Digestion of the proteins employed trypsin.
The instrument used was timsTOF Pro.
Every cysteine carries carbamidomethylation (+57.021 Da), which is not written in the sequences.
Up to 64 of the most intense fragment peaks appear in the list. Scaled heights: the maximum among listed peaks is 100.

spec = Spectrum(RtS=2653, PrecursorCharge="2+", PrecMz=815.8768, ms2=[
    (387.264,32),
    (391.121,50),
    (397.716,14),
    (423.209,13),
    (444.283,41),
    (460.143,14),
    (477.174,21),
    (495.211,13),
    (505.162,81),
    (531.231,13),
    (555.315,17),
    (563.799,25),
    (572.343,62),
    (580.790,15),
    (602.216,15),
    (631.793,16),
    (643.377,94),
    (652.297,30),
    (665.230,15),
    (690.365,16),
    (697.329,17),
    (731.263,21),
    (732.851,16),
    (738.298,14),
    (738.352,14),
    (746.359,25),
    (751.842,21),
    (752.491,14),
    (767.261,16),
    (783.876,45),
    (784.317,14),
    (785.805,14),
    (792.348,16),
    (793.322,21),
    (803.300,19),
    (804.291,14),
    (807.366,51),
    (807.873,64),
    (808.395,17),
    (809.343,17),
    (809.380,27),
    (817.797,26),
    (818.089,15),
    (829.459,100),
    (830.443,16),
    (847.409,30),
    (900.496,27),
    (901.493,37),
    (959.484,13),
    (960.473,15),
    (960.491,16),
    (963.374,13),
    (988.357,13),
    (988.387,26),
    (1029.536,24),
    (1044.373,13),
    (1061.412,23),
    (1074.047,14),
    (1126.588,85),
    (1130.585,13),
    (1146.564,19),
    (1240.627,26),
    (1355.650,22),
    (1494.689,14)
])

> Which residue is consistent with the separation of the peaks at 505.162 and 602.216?
Spacing 97.054 -> proline (P), residue mass 97.053.

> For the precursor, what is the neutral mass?
It comes to 1629.739 Da, via (m/z − 1.00728) × 2.

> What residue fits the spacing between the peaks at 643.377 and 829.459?
The residue mass of tryptophan (W) is 186.079, which matches the gap of 186.082.

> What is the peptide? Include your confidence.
{"M[Oxidation]QDNPEAWAQGIVR": "99%"}

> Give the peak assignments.
y3 387.264, b3 391.121, y4 444.283, a4 477.174, b4 505.162, y5-NH3 555.315, y10(2+) 563.799, y5 572.343, b5 602.216, y6 643.377, b6 731.263, b7-CH4SO 738.298, precursor-CH4SO(2+) 783.876, precursor-NH3(2+) 807.366, precursor-NH3(2+)+i 807.873, y7 829.459, y8 900.496, b8 988.387, y9 1029.536, y10 1126.588, y11 1240.627, y12 1355.650

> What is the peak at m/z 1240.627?
m/z 1240.627 is due to y11, that is, the last 11 residues (NPEAWAQGIVR), charge 1+.

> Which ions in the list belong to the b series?
b3, b4, b5, b6 and b8.

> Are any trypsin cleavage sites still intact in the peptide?
None were missed.